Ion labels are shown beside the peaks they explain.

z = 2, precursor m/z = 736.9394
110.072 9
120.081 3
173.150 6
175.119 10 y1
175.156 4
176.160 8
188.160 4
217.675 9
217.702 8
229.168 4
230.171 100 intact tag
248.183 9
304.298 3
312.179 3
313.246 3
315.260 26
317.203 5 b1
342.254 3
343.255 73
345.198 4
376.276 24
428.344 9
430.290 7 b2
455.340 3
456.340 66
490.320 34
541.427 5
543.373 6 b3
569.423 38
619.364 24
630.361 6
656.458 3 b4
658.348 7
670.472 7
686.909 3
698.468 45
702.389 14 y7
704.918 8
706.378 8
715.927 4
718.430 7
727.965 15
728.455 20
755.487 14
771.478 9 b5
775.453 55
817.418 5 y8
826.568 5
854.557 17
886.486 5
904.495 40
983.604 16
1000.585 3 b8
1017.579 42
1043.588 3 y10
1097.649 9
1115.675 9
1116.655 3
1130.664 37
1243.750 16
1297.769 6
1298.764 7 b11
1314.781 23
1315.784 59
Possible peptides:
1. [TMT6plex]-SLLLDAASGQLR 90%
Elemental formula: C61[13C]4H114N17[15N]O20
Calculated mass: 1471.8561 Da
Error: +5.5 ppm
From protein: Putative phospholipase B-like 2 (Plbd2, Q4QQW8)
Organism: Rattus norvegicus
Stretches of unproven order: A6-S8, G9-L11
Looks chimeric with: [TMT6plex]-LLLEGVENK[TMT6plex] [z=2] - 376.276 y1; 456.340 b2; 490.320 y2; 569.423 b3; 619.364 y3; 698.468 b4; 718.430 y4; 755.487 b5; 775.453 y5; 854.557 b6; 904.495 y6; 983.604 b7; 1017.579 y7; 1097.649 b8; 1130.664 y8

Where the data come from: Species of origin: Rattus norvegicus. Conditions of this sample: material: adenohypophysis; multiplexed conditions: negative control and GnRH (gonadorelin) treated. Peptides were generated by digestion with trypsin. Data were collected with HCD fragmentation on Q Exactive HF.